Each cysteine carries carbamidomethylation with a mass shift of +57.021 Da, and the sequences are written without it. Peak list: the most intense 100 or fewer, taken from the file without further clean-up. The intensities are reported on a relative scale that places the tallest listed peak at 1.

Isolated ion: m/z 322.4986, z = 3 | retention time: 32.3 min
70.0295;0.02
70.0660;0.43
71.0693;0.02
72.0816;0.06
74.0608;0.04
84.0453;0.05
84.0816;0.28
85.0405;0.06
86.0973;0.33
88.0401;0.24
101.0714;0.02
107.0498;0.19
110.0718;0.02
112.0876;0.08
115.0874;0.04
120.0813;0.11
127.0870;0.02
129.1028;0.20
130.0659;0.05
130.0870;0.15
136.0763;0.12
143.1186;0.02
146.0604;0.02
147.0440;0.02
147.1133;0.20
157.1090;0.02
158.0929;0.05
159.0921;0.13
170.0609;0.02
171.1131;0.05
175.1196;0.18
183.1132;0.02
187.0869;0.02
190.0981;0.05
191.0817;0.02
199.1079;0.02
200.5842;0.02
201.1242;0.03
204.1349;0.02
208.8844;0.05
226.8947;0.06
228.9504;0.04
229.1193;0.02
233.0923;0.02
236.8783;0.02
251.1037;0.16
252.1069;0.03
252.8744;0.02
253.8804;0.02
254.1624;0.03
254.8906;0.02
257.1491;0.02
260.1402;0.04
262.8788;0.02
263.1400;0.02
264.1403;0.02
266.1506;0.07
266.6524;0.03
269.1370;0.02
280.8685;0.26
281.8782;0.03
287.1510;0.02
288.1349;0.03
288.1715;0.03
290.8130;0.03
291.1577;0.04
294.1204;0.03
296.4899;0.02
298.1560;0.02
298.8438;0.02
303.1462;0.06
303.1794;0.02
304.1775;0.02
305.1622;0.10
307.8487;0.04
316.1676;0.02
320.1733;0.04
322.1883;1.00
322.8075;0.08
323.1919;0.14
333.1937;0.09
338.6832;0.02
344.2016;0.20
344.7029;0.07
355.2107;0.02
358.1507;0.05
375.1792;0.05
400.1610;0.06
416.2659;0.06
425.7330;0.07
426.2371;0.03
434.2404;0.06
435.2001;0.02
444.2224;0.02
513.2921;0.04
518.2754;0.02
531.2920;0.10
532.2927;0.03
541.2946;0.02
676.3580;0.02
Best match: DYRPTWK (confidence 99%)
Formula: C45H64N12O12
Calculated monoisotopic mass: 964.4767 Da
Mass error: -2.8 ppm
Matched intensity: 40%
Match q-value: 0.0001
Protein: Lysosomal alpha-mannosidase (MAN2B1, O00754)
Protein positions: 758-764
Measured neutral mass: 964.474 Da
Order not shown by the fragments: none
What each peak is: immonium P at 70.07, immonium K-NH3 at 84.08, a1 at 88.04, y1-H2O at 129.10, y5²⁺ at 344.20, y1 at 147.11, a2 at 251.10, y1-NH3 at 130.09, immonium W at 159.09, immonium Y at 136.08, y4 at 531.29, y2 at 333.19, immonium R-NH3 at 112.09, y4²⁺ at 266.15, y6²⁺ at 425.73, y5²⁺ iso1 at 344.70, y3 at 434.24, y1²⁺ at 74.06, a2 iso1 at 252.11, y4 iso1 at 532.29, y6²⁺ iso1 at 426.24, y4²⁺ iso1 at 266.65, RPT internal at 355.21, YRPT internal at 518.28, b3 at 435.20, immonium P iso1 at 71.07, y2-NH3 at 316.17

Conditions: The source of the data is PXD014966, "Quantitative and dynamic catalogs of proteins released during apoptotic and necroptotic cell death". Biological source: Homo sapiens. Conditions of this sample: time: 7 h; method: label-free. Protease used: trypsin. The data were collected using HCD fragmentation.